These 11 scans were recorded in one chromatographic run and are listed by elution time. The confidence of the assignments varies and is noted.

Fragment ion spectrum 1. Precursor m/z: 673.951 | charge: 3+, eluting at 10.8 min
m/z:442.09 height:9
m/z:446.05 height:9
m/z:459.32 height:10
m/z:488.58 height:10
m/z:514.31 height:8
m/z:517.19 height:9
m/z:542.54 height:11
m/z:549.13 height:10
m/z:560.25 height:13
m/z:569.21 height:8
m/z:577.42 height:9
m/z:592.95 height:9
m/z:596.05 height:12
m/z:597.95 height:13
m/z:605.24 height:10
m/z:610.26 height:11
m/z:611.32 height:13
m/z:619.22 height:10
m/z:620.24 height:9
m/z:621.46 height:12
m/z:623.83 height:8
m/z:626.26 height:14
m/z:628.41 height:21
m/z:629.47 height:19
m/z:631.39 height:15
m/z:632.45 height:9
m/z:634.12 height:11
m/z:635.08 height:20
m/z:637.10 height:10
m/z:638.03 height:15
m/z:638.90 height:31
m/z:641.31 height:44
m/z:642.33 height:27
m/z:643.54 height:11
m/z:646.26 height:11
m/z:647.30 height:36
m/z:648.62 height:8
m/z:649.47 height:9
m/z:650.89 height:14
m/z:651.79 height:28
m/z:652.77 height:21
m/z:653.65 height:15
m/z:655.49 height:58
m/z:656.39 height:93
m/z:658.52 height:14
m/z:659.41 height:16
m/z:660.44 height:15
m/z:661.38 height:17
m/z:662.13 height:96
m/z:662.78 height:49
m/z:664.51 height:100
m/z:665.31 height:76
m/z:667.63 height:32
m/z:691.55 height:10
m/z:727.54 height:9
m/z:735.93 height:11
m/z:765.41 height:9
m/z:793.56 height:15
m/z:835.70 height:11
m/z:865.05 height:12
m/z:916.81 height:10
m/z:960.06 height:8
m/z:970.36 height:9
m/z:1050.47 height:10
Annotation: y5 549.13, y6 664.51, y7 765.41, y11 1050.47, y12²⁺ 569.21, b10 970.36, b11²⁺ 514.31, b14²⁺ 628.41, b17²⁺ 793.56
Leading candidate: KMSGGSTM(+15.99)SSGGGNTN(+0.98)NSNSK (0.35); KM(+15.99)SGGSTMSSGGGNTN(+0.98)NSNSK (0.30); KM(+15.99)SGGSTMSSGGGNTNN(+0.98)SNSK (0.20)
The fragments leave the site open.

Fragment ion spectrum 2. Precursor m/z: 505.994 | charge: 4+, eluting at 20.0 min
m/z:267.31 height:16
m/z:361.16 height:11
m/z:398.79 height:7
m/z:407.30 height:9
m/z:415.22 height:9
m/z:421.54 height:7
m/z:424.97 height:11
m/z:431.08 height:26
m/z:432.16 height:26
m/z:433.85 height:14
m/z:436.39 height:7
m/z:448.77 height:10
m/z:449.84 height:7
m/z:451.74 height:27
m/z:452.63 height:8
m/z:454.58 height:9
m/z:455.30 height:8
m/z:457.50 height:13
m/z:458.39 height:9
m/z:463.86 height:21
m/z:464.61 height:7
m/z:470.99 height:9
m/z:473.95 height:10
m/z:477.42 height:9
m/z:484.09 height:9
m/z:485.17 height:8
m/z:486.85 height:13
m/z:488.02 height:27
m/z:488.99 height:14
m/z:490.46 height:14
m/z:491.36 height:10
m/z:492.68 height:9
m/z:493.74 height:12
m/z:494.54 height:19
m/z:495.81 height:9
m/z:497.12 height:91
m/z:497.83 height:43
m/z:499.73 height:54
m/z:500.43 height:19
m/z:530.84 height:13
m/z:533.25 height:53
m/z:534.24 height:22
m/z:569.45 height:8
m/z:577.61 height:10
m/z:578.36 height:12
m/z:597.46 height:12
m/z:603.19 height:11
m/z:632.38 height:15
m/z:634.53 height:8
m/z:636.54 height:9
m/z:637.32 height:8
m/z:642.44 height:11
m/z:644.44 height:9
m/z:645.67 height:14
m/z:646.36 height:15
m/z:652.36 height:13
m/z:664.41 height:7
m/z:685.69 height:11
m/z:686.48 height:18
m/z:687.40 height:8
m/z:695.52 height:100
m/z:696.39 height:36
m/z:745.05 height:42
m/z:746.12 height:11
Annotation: y4 432.16, y5 533.25, y6 632.38, y11²⁺ 578.36, y13²⁺ 664.41, b8²⁺ 433.85, b13²⁺ 695.52, b14²⁺ 745.05, b14³⁺ 497.12, y9-H2O²⁺ 436.39, y11-H2O²⁺ 569.45
Leading candidate: PVHLSC(+57.02)GDEHSAVVTGNNK (0.99)
Theoretical neutral mass: 2019.9432 Da

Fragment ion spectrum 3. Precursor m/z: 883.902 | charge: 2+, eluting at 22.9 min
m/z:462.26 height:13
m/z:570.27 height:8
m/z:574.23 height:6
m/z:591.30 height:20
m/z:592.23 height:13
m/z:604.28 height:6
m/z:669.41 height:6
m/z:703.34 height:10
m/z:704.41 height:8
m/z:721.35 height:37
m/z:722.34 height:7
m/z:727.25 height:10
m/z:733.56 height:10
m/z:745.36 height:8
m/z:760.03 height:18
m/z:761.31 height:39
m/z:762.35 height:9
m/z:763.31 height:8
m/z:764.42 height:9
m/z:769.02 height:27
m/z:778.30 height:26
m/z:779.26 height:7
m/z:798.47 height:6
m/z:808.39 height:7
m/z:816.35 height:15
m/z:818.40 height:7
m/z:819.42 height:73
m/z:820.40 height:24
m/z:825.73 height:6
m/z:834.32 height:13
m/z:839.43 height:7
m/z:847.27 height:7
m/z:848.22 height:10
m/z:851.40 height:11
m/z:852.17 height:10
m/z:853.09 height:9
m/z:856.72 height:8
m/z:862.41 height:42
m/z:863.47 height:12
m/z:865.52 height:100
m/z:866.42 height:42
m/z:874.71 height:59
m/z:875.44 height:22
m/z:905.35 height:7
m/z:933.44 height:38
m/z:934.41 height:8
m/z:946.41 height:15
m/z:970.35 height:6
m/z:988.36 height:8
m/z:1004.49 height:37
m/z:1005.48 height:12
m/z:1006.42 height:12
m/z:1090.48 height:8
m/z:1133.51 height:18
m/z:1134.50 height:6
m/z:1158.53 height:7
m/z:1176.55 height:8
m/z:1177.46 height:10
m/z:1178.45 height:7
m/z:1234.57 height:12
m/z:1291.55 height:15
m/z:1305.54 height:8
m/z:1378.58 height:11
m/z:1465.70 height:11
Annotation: y4 462.26, y5 591.30, y7 761.31, y8 862.41, y9 933.44, y10 1004.49, y11 1133.51, y12 1234.57, y13 1291.55, y14 1378.58, y15 1465.70, y15²⁺ 733.56, y16²⁺ 769.02, b8 763.31, b9 834.32, b10 905.35, b11 1006.42, b13 1176.55, b14 1305.54, y5-NH3 574.23, y16-H2O²⁺ 760.03, b8-H2O 745.36, b9-H2O 816.35, b11-H2O 988.36, b13-H2O 1158.53, prec-H2O²⁺ 874.71, y7 iso1 762.35, y8 iso1 863.47, y9 iso1 934.41, y10 iso1 1005.48, y11 iso1 1134.50
Leading candidate: TEASSGTEAATGLEGEEK (0.99)
Theoretical neutral mass: 1765.7854 Da

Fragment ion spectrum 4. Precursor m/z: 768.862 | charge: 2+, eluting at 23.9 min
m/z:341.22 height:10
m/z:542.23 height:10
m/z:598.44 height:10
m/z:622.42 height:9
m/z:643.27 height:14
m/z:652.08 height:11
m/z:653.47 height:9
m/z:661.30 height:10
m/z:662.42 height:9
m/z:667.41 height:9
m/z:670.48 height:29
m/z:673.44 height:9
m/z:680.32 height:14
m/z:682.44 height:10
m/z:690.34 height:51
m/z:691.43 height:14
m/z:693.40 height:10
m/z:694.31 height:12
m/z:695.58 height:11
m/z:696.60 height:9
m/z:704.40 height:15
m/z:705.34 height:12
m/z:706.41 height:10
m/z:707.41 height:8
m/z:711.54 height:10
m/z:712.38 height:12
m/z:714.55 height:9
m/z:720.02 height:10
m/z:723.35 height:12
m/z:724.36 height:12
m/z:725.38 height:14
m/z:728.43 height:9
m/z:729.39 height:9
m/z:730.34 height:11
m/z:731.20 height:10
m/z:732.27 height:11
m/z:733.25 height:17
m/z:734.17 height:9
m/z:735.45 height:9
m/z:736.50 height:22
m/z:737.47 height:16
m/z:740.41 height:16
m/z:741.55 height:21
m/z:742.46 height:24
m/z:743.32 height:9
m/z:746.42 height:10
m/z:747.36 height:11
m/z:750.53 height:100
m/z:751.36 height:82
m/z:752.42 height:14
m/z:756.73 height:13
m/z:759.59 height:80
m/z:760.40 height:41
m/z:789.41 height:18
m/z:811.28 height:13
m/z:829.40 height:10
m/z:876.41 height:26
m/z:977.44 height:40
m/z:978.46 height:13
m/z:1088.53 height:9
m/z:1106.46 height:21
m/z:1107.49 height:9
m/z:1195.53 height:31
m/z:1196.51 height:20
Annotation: y6 690.34, y7 789.41, y8 876.41, y9 977.44, y10 1106.46, y13²⁺ 704.40, b6 661.30, y10-H2O 1088.53, b5-H2O 542.23, b6-H2O 643.27, b7-H2O 730.34, b8-H2O 829.40, prec-H2O²⁺ 759.59, y6 iso1 691.43, y9 iso1 978.46, y10 iso1 1107.49
Leading candidate: ESTLETSVNQDTGR (0.90)
Theoretical neutral mass: 1535.7063 Da

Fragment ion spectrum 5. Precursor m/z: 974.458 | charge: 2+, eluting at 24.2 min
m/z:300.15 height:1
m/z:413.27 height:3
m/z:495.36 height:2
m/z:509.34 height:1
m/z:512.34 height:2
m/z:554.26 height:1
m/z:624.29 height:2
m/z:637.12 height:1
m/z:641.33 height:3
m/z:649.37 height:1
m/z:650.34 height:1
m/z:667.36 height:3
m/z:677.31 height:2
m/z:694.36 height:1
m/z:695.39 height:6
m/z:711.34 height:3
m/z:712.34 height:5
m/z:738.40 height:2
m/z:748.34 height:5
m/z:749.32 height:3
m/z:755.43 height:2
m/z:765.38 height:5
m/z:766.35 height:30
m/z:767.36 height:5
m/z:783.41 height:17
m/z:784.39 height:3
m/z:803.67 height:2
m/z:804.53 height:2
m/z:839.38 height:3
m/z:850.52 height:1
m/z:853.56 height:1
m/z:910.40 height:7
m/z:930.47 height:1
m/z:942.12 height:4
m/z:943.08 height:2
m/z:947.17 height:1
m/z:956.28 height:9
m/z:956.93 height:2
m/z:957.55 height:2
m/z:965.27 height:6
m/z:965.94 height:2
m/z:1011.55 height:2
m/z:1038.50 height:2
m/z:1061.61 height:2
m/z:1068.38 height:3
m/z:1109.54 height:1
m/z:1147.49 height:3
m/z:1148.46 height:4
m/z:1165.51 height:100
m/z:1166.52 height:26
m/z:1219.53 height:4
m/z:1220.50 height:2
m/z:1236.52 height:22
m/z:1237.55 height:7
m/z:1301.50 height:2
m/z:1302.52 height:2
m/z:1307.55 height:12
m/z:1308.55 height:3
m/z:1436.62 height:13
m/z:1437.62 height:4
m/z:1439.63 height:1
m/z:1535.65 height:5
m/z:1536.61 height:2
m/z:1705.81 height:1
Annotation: y6 711.34, y7 839.38, y8 910.40, y10 1068.38, y11 1165.51, y12 1236.52, y13 1307.55, y14 1436.62, y15 1535.65, b3 300.15, b4 413.27, b5 512.34, b6 641.33, b7 712.34, b8 783.41, b11 1038.50, b12 1109.54, b15 1439.63, y11-H2O 1147.49, y11-NH3 1148.46, b7-NH3 695.39, b8-H2O 765.38, b8-NH3 766.35, b8-NH3 iso1 767.36, b8 iso1 784.39, y11 iso1 1166.52, y13 iso1 1308.55, y14 iso1 1437.62, y15 iso1 1536.61
Leading candidate: NQGLVEAAPGTAQSDTTC(+57.02)K (0.99)
Theoretical neutral mass: 1946.9004 Da

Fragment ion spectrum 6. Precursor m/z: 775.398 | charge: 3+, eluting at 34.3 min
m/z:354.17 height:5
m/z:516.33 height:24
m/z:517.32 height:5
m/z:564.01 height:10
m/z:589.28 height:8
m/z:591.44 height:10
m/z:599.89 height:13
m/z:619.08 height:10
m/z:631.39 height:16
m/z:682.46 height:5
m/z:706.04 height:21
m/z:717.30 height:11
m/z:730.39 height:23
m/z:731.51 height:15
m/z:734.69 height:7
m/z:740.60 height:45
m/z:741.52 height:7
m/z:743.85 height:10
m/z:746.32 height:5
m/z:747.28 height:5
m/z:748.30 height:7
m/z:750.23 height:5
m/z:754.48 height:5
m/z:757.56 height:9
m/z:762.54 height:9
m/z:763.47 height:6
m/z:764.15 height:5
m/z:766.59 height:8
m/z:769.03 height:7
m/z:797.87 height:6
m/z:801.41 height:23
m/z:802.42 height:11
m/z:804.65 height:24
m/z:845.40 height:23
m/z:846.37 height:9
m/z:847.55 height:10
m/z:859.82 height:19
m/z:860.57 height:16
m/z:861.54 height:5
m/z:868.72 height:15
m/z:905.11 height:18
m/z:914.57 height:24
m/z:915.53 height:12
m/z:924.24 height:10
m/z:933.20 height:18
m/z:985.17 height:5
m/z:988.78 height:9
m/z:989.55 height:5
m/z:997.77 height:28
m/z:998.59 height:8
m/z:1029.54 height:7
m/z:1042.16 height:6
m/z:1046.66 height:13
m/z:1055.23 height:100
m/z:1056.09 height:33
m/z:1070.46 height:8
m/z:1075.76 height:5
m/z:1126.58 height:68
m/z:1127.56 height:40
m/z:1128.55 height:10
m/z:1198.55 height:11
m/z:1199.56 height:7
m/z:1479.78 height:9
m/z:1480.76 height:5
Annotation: y10 1126.58, y10²⁺ 564.01, y13 1479.78, y13²⁺ 740.60, y14²⁺ 804.65, y15²⁺ 868.72, y16²⁺ 933.20, y17²⁺ 997.77, y18²⁺ 1055.23, b5 589.28, b6 717.30, b7 845.40, b9 1070.46, b10 1198.55, b10²⁺ 599.89, b7 iso1 846.37, y10 iso1 1127.56, b10 iso1 1199.56, y13 iso1 1480.76
Leading candidate: SKDEEQKPQQRPDLAVDVLE (0.90)
Theoretical neutral mass: 2323.1656 Da

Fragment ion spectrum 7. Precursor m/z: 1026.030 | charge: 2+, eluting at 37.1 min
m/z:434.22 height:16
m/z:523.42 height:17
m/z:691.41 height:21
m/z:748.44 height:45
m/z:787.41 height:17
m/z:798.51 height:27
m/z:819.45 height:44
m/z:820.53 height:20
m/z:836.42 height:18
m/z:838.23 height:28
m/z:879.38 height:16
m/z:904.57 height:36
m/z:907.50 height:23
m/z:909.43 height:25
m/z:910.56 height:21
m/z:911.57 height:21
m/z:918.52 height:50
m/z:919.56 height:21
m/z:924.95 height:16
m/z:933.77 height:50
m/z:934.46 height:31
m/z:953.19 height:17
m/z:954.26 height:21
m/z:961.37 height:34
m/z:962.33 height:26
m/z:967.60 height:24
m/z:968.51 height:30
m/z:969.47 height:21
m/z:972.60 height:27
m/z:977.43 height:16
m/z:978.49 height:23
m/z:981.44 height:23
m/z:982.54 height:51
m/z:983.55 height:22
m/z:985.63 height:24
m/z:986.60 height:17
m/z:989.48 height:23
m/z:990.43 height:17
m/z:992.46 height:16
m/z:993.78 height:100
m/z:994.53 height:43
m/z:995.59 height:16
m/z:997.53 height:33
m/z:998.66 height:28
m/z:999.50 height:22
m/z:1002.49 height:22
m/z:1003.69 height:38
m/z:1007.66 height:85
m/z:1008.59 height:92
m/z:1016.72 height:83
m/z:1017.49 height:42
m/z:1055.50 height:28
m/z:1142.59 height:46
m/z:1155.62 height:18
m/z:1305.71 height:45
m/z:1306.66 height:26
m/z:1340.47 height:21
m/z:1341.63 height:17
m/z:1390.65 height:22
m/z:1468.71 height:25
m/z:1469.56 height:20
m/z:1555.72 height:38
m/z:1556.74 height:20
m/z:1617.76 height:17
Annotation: y4 434.22, y7 798.51, y9 968.51, y10 1055.50, y11 1142.59, y12 1305.71, y13 1468.71, y14 1555.72, y17²⁺ 933.77, y18²⁺ 977.43, b8 909.43, b13 1390.65, b15 1617.76, b18²⁺ 953.19, b9-H2O 978.49, prec-H2O²⁺ 1016.72, y9 iso1 969.47, y12 iso1 1306.66, y13 iso1 1469.56, y14 iso1 1556.74
Leading candidate: PSPTLSYYSSGLHNISVTK (0.99)
Theoretical neutral mass: 2050.0371 Da

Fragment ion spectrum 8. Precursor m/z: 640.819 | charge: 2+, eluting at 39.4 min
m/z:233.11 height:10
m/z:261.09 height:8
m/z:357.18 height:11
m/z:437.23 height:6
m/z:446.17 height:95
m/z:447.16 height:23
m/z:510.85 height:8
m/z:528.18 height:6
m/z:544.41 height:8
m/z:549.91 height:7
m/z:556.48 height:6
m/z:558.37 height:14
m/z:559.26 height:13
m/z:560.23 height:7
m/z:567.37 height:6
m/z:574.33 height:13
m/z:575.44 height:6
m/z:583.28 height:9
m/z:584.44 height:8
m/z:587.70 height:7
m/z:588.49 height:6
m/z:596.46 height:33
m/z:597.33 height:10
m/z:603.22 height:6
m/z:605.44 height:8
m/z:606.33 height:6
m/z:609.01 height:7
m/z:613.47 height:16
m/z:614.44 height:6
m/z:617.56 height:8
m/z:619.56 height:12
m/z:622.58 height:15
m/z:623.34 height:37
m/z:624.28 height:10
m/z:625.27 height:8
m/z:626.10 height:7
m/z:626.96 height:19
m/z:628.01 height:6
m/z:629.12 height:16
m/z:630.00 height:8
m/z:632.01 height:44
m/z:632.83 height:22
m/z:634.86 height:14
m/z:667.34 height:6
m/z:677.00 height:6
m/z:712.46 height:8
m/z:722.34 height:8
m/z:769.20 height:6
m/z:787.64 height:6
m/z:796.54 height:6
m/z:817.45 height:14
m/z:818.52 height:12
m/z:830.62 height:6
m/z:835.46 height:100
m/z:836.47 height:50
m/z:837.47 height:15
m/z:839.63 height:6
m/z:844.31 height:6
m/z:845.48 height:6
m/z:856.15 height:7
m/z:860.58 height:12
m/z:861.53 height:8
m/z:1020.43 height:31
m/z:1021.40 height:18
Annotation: y5 446.17, y9 844.31, b3 437.23, b6 722.34, b7 835.46, b11²⁺ 596.46, b2-H2O 233.11, b7-H2O 817.45, prec-H2O²⁺ 632.01, y5 iso1 447.16, b7 iso1 836.47
Leading candidate: LHWPTSLPSGDA (0.99)
Theoretical neutral mass: 1279.6197 Da

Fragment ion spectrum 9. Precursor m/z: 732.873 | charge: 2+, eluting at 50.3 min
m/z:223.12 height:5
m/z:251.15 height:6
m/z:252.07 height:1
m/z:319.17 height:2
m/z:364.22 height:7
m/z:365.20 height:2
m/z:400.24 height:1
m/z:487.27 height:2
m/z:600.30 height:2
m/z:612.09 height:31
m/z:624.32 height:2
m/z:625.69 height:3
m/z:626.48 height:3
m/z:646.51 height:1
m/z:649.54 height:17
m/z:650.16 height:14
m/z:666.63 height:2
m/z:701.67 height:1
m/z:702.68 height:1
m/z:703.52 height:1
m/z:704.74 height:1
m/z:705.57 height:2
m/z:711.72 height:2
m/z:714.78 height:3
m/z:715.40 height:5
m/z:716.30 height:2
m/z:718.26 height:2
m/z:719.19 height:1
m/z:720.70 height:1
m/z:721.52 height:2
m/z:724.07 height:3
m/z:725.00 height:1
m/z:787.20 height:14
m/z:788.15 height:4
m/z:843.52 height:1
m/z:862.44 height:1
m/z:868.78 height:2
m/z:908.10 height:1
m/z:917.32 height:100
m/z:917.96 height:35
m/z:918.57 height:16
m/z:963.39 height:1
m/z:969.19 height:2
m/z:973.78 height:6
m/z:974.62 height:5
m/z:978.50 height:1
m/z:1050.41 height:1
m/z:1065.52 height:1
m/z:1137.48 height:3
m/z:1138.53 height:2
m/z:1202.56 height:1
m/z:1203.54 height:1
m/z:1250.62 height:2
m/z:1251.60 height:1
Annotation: y10 1137.48, y11 1250.62, y11²⁺ 625.69, b12²⁺ 650.16, prec-H2O²⁺ 724.07, y10 iso1 1138.53, y11 iso1 1251.60
Leading candidate: TLISSTDFLSHPF (0.90)
Theoretical neutral mass: 1463.7296 Da

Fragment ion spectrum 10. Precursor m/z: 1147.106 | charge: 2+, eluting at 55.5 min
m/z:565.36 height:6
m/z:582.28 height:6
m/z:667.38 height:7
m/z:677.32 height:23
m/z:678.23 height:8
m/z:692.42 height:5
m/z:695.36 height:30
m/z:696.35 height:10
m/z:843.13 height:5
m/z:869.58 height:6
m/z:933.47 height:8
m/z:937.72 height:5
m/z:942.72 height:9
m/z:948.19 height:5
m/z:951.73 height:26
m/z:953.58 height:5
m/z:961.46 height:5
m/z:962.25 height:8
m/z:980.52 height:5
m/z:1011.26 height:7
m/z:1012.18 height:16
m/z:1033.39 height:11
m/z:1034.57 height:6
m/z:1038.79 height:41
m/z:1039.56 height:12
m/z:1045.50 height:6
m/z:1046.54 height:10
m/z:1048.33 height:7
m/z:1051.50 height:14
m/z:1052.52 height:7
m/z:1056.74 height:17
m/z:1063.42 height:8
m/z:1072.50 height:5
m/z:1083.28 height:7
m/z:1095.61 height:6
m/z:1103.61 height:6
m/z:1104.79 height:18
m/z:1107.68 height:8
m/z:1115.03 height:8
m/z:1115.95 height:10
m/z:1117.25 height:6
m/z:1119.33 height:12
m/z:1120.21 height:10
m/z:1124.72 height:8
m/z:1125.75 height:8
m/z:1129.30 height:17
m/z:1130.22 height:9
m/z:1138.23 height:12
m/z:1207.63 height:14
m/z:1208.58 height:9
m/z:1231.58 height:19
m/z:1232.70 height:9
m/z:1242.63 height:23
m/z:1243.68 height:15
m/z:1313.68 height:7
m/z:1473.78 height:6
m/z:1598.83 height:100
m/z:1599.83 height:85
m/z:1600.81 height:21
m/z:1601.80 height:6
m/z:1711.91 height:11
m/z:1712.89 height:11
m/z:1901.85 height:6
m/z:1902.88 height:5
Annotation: y5 692.42, y7 933.47, y8 1046.54, y10 1242.63, y11 1313.68, y14 1598.83, y15 1711.91, y17²⁺ 961.46, y19²⁺ 1038.79, b6 582.28, b7 695.36, b10 980.52, b11 1051.50, b15 1473.78, b18 1901.85, b18²⁺ 951.73, b20²⁺ 1056.74, b7-H2O 677.32, a7 667.38, prec-H2O²⁺ 1138.23, b7-H2O iso1 678.23, b7 iso1 696.35, b11 iso1 1052.52, y10 iso1 1243.68, y14 iso1 1599.83, y15 iso1 1712.89, b18 iso1 1902.88
Leading candidate: C(+57.02)GPGPLLPTSAPVLLQHYPLY (0.99)
Theoretical neutral mass: 2292.1977 Da

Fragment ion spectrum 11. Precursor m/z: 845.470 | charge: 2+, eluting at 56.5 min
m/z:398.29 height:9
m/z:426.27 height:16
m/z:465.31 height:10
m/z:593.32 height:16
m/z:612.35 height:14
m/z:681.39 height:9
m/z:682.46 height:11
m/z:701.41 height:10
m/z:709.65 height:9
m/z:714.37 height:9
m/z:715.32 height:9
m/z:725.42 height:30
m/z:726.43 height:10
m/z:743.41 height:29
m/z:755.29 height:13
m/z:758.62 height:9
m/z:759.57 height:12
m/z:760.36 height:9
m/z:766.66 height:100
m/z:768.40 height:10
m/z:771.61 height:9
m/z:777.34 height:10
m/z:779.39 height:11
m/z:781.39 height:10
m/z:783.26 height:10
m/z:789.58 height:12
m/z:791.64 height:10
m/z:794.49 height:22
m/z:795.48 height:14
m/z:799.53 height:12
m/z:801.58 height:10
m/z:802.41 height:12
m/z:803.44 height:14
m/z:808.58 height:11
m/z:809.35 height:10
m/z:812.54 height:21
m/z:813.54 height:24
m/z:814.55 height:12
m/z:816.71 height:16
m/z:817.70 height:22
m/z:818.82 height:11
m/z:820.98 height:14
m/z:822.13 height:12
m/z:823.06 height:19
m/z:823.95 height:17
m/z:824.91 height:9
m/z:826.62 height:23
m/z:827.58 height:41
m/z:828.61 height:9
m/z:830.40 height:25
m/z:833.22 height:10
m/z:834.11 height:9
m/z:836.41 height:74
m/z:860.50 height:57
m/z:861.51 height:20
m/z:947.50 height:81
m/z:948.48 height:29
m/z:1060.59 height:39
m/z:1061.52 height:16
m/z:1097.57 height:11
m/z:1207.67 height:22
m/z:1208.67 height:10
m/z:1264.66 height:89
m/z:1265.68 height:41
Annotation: y5 593.32, y8 860.50, y9 947.50, y10 1060.59, y11 1207.67, y12 1264.66, y15²⁺ 766.66, b5 426.27, b8 743.41, b9 830.40, b12 1097.57, b7-H2O 612.35, b8-H2O 725.42, a5 398.29, b6-H2O or y9-H2O²⁺ 465.31, prec-H2O²⁺ 836.41, b8-H2O iso1 726.43, y8 iso1 861.51, y9 iso1 948.48, y10 iso1 1061.52, y11 iso1 1208.67, y12 iso1 1265.68
Leading candidate: TGPGIGFLSPAVGTLFR (0.99)
Theoretical neutral mass: 1688.9250 Da

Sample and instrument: The sample: run type: standard; material: synthetic tryptic peptide pool. Instrument and fragmentation method: Orbitrap Fusion ETD, CID. Fragment m/z values are accurate only to about 0.5. Source: synthetic peptides.